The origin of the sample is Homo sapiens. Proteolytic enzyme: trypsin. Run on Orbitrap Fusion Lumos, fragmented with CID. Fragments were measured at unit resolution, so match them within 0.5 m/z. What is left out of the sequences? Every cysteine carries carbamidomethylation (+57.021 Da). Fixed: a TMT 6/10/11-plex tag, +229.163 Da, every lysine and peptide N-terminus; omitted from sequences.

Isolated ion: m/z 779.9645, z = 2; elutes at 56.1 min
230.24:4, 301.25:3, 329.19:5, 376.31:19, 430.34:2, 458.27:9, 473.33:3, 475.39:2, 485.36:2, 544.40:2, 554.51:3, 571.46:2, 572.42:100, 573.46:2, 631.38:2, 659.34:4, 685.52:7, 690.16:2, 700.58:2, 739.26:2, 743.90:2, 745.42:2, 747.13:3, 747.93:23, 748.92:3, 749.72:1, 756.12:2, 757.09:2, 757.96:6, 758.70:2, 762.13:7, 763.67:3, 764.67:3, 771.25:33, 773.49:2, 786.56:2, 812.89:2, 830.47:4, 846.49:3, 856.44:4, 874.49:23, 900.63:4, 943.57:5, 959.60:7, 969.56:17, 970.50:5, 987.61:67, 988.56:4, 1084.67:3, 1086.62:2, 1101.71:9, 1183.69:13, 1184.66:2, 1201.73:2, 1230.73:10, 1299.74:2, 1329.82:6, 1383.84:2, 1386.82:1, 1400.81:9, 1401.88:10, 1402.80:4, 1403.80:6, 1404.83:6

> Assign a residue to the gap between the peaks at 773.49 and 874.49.
Subtraction gives 101.00, which matches the residue mass of threonine (T) (101.05).

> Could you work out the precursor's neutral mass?
Using (m/z − 1.00728) × 2, the mass is 1557.914 Da.

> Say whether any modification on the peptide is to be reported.
No, none to report.

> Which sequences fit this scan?
VENSNTIPVK [99%]

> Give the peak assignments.
a1	301.25
b1	329.19
y1	376.31
a2	430.34
b2	458.27
y2	475.39
a3	544.40
y3	572.42
y3 isotope	573.46
b4	659.34
y4	685.52
precursor-H2O++	771.25
b5	773.49
a6	846.49
b6-H2O	856.44
b6	874.49
y6	900.63
a7	959.60
b7-H2O	969.56
y7	987.61
y7 isotope	988.56
y8	1101.71
b9	1183.69
b9 isotope	1184.66
y9	1230.73

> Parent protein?
Isoform 2 of Zinc finger MYM-type protein 3 (ZMYM3, Q14202-2), residues 787 to 796.

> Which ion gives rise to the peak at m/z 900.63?
Ion y6 is the peak at m/z 900.63: the last 6 residues (NTIPVK), charge 1+.

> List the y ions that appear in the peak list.
y1, y2, y3, y4, y6, y7, y8 and y9.

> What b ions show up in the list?
b1, b2, b4, b5, b6 and b9.